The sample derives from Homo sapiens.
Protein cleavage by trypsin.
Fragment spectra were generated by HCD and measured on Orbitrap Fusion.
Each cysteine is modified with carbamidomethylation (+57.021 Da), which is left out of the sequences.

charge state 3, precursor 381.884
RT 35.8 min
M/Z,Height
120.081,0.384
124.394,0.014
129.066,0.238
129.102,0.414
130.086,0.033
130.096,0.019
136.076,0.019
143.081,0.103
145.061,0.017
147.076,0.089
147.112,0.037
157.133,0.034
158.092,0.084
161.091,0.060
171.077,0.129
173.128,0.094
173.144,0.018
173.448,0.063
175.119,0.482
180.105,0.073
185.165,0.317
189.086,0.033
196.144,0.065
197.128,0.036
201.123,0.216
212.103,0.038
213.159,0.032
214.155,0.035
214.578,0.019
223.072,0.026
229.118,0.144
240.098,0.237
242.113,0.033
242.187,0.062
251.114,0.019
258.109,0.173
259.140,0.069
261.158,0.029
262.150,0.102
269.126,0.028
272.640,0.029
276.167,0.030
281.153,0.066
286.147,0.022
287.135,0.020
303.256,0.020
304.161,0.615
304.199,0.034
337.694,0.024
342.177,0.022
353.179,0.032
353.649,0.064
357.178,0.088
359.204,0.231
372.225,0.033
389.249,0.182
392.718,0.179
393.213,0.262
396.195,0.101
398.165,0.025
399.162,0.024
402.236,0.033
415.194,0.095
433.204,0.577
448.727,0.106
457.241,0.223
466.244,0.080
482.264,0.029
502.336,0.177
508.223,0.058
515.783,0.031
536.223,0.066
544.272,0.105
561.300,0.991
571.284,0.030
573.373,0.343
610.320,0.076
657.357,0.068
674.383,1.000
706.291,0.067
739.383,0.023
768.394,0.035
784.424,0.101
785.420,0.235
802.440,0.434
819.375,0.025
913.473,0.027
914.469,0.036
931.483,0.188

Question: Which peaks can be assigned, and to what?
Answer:
ion	m/z
y1+ +R	175.119
y2+ +E	304.161
y3+ +E	433.204
y4+ +K	561.300
y4++	281.153
y5+ +L	674.383
y5++	337.694
y6+ +Q	802.440
y7+ +E	931.483
y7++	466.244
y8++ +V	515.783
b2+ +LV	213.159
y1-NH3+	158.092
y2-H2O+	286.147
y2-NH3+	287.135
y3-H2O+	415.194
y4-NH3+	544.272
y4-NH3++	272.640
y5-NH3+	657.357
y6-H2O+	784.424
y6-NH3+	785.420
y6-H2O++	392.718
y6-NH3++	393.213
y7-H2O+	913.473
y7-H2O++	457.241
a2+	185.165
internal-VE-CO	201.123
internal-VE	229.118
internal-EQ-H2O	240.098
internal-LK	242.187
internal-EQ	258.109
internal-VEQ	357.178

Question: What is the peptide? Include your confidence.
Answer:
* LVEQLKEER, confident

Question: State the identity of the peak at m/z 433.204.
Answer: What appears at m/z 433.204 is y3+, namely the last 3 residues (EER), charge 1+.

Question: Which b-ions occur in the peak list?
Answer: b2.

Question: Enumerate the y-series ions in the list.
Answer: y1, y2, y3, y4, y5, y6, y7 and y8.

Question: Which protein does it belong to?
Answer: Luc7-like protein 3 (LUC7L3, O95232), residues 161 to 169.